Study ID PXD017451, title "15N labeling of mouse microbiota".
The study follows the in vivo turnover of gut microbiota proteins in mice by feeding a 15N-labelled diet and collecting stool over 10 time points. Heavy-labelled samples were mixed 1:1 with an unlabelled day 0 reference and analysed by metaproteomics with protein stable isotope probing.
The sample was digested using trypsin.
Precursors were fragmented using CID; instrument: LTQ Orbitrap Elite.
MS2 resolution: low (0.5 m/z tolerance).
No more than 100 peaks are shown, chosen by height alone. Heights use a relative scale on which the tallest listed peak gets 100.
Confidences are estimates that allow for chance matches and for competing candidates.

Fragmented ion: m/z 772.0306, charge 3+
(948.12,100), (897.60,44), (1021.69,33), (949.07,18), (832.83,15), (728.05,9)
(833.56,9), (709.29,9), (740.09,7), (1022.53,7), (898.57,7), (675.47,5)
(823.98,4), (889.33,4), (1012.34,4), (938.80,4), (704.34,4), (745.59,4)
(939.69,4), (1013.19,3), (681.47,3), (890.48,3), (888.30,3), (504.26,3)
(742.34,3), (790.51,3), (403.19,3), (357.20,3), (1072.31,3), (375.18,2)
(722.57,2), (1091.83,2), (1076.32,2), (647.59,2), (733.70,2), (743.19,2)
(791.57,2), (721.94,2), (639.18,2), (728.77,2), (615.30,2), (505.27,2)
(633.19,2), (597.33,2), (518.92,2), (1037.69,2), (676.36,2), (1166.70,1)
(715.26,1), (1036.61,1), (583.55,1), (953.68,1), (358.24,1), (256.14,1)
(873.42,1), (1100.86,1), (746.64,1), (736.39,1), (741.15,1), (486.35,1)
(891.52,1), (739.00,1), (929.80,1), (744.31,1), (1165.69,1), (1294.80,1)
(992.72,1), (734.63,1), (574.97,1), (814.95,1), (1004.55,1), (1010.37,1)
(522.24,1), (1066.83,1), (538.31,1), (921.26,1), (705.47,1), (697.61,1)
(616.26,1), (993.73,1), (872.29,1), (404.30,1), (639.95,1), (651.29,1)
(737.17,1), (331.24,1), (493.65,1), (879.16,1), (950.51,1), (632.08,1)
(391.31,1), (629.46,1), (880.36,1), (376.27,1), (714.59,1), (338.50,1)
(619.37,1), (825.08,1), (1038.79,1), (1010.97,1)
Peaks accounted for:
y5: 675.47
y6: 790.51
y13(2+): 832.83
y14(2+): 897.60
y15(2+): 948.12
y16(2+): 1021.69
y16(3+): 681.47
y17(2+): 1072.31
y13-H2O(2+): 823.98
y17-H2O(3+): 709.29
y18-H2O(3+): 728.05
b4-NH3: 403.19
b5-NH3: 504.26
b4-NH3+i: 404.30
y5+i: 676.36
Rank 1: NGTFTEEQIQ(deam)EFVDHFIMK
How sure: 80%
Other possibilities: none
Precursor neutral mass: 2313.070 Da